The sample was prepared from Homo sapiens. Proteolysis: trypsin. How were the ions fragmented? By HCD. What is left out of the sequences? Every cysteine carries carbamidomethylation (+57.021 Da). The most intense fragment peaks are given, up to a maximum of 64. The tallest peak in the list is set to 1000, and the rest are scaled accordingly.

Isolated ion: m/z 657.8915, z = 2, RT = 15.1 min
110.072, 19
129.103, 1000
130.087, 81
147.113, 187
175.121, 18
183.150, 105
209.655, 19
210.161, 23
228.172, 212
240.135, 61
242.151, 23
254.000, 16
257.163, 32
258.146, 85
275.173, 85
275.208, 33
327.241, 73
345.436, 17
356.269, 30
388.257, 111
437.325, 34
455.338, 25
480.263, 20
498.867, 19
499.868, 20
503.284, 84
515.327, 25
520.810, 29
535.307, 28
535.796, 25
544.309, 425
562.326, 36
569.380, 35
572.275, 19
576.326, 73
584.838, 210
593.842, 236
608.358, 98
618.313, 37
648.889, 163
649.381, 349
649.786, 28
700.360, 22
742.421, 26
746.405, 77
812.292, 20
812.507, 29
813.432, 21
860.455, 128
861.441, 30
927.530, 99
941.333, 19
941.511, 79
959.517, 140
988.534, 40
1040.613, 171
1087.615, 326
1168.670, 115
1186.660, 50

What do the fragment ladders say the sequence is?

The precursor ion (m/z 657.8915, charge 2+) has a neutral mass of 1313.768 Da.

Stepping through the y ions from the C-terminus, beginning from water plus a proton (19.018):
y1 147.113: +128.095 = K
y2 275.173: +128.060 = Q
y3 388.257: +113.084 = L/I
y4 503.284: +115.027 = D
y5 618.313: +115.029 = D
y6 746.405: +128.092 = K
y7 860.455: +114.050 = N
y8 959.517: +99.062 = V
y9 1087.615: +128.098 = K
What remains between the final y ion and the whole peptide (MH+)? 227.16 = a gap that fits K + V (order open)

Here is the b series, read from the N-terminus and starting from a proton (1.007):
b2 228.172: +227.165 = a gap that fits K + V (order open)
b3 356.269: +128.097 = K
b4 455.338: +99.069 = V
b5 569.380: +114.042 = N
b7 812.507: +243.127 = a gap that fits D + K, or R + S (order open)
b8 927.530: +115.023 = D
b9 1040.613: +113.083 = L/I
b10 1168.670: +128.057 = Q
Between the last b ion and the whole peptide (MH+ - H2O): 128.10 = K

Reading, N- to C-terminus: <gap 227.165>KVNKDDLQK (unresolved stretches are given as masses). Each L may be isoleucine.

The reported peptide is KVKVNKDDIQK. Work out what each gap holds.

227.165 Da is KV, whose residues add up to 227.163.
Its calculated mass is 1313.767 Da, and the precursor gives 1313.768.

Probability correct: 99%
Identified fragments:
mz,ion
147.113,y1
275.173,y2
388.257,y3
503.284,y4
618.313,y5
746.405,y6
860.455,y7
959.517,y8
480.263,y8^2+
1087.615,y9
544.309,y9^2+
593.842,y10^2+
228.172,b2
356.269,b3
455.338,b4
569.380,b5
812.507,b7
927.530,b8
1040.613,b9
520.810,b9^2+
1168.670,b10
584.838,b10^2+
129.103,y1-18
130.087,y1-17
257.163,y2-18
258.146,y2-17
941.511,y8-18
535.307,y9-18^2+
535.796,y9-17^2+
210.161,b2-18
437.325,b4-18
576.326,b10-17^2+
648.889,p-18^2+
649.381,p-17^2+
242.151,internal-IQ
327.241,internal-VKV